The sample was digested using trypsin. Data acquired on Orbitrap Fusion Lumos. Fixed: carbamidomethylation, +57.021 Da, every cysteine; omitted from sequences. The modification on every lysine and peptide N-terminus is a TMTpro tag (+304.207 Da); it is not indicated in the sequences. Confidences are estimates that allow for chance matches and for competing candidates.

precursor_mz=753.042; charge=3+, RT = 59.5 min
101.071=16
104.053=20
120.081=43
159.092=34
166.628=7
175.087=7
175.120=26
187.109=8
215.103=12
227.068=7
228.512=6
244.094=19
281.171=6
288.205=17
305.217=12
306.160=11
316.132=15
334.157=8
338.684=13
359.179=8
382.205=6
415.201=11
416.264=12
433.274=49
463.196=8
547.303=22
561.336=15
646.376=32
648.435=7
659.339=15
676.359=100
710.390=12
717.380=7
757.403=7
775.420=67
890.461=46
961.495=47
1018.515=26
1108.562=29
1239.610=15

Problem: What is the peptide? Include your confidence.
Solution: QQDVDQMFWEVMQLR, 99%

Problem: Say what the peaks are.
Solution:
m/z 175.120: y1
m/z 288.205: y2
m/z 416.264: y3
m/z 547.303: y4
m/z 646.376: y5
m/z 961.495: y7
m/z 1108.562: y8
m/z 1239.610: y9
m/z 433.274: b1
m/z 561.336: b2
m/z 676.359: b3
m/z 775.420: b4
m/z 890.461: b5
m/z 1018.515: b6
m/z 659.339: b3-NH3
m/z 187.109: internal DV-CO
m/z 215.103: internal DV
m/z 244.094: internal QD
m/z 306.160: internal FW-CO
m/z 316.132: internal WE
m/z 334.157: internal FW
m/z 359.179: internal VMQ
m/z 415.201: internal WEV
m/z 463.196: internal FWE
m/z 101.071: immonium Q
m/z 104.053: immonium M
m/z 120.081: immonium F
m/z 159.092: immonium W
m/z 305.217: cleaved tag

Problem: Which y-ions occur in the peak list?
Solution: y1, y2, y3, y4, y5, y7, y8 and y9.

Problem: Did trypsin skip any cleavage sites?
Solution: No missed sites.